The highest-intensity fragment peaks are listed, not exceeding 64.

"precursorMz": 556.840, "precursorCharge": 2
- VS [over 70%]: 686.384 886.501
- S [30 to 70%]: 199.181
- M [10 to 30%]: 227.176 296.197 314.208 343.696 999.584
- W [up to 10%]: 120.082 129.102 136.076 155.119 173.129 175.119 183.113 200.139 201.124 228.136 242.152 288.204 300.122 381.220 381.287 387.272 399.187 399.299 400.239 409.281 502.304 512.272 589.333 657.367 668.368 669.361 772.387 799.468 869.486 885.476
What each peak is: 175.119 y1 +R; 288.204 y2 +L; 387.272 y3 +V; 502.304 y4 +D; 589.333 y5 +S; 686.384 y6 +P; 343.696 y6(2+); 799.468 y7 +L; 400.239 y7(2+); 886.501 y8 +S; 999.584 y9 +L; 227.176 b2 +IL; 314.208 b3 +S; 668.368 y6-H2O; 669.361 y6-NH3; 296.197 b3-H2O; 409.281 b4-H2O; 199.181 a2; 173.129 int LS-CO; 183.113 int LS-H2O; 201.124 int LS; 300.122 int PSD; 399.187 int PSDV; 512.272 int PSDVL
First choice: ILSLPSDVLR
How sure: 0.99
Modifications: none | Calculated monoisotopic mass: 1111.6601 Da | Bonds covered: 9 of 9 | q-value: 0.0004

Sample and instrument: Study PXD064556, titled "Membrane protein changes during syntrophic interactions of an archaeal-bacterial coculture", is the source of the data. The study's record names Nitratidesulfovibrio vulgaris str. Hildenborough and Methanococcus maripaludis S2. Digestion of the proteins employed trypsin. Acquisition details: instrument Orbitrap Exploris 480, fragmentation HCD.